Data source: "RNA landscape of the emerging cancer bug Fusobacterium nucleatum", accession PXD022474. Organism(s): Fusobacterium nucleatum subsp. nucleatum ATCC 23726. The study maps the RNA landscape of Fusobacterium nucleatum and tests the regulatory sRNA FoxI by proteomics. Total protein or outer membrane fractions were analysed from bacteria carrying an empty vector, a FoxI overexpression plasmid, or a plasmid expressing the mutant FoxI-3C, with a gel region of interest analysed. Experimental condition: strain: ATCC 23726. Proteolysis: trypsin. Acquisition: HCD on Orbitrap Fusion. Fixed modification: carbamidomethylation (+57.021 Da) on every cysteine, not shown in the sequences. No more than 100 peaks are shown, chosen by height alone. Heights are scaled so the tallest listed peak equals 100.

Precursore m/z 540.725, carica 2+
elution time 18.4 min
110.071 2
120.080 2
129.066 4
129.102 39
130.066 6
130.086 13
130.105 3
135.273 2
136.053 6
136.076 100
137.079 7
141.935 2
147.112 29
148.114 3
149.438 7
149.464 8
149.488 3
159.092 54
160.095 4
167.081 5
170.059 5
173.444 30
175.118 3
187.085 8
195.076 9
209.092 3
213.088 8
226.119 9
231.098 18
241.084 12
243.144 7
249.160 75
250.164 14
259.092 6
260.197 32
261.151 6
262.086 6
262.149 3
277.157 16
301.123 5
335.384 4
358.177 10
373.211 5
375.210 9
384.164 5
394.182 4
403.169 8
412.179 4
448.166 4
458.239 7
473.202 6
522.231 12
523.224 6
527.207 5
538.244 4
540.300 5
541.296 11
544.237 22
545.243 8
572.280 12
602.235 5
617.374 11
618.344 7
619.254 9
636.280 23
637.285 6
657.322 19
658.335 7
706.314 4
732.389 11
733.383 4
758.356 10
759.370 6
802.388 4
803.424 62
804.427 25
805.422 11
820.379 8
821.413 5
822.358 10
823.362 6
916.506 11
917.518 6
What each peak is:
ion	m/z
y1	147.11
y2	261.15
y4	522.23
y5	636.28
y6	822.36
b2	259.09
y1-H2O	129.10
y1-NH3	130.09
y2-H2O	243.14
y3-NH3	358.18
y5-CH4SO	572.28
y5-NH3	619.25
y6-CH4SO	758.36
y6-NH3++	403.17
b2-H2O	241.08
a2	231.10
internal WNM[Oxidation]	448.17
W immonium	159.09
y1-H2O iso1	130.11
y1 iso1	148.11
W immonium iso1	160.10
y5 iso1	637.29
y6 iso1	823.36
First choice: EEWNM[Oxidation]NNK
Match confidence: confident
Mods: oxidation on M5 | Molecular formula: C44H65N13O17S | Explained intensity: 31% | Cleavages seen: 5 of 7 | From protein: Pseudaminic acid synthase (pseI, D5RFF8) | Protein's organism: Fusobacterium nucleatum | Neutral mass: 1079.435 Da
Probably mixed in: YLADNKDIK, 2+, precursor 540.29. Ions: y2 260.20, y6 732.39, y7 803.42, b7 820.38, y8 916.51